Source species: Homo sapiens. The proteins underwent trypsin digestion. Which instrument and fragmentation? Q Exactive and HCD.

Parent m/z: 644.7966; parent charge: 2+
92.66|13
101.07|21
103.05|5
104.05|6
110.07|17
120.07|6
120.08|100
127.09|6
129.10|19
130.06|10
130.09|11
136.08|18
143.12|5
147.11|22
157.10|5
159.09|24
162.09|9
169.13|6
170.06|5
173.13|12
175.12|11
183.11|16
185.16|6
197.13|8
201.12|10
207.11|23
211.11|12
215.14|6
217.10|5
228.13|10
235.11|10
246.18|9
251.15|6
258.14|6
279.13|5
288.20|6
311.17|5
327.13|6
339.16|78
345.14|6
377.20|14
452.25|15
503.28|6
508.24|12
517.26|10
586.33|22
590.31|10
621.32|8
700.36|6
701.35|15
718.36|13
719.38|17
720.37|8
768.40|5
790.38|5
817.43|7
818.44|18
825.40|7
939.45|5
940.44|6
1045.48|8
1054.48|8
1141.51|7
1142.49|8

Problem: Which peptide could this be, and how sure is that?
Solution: FSDNGFLMTEK (very high)

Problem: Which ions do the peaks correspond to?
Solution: immonium M = 104.05, immonium F = 120.08, y1-H2O = 129.10, y1-NH3 = 130.09, y1 = 147.11, a2 = 207.11, b2-H2O = 217.10, b2 = 235.11, y2-H2O = 258.14, y5^2 = 311.17, y3 = 377.20, y4 = 508.24, y5 = 621.32, y6 = 768.40, y8 = 939.45, y9 = 1054.48, y10 = 1141.51, b10 = 1142.49

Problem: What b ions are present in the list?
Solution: b2 and b10.

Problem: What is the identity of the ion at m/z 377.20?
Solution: m/z 377.20, ion y3, the last 3 residues (TEK), charge 1+.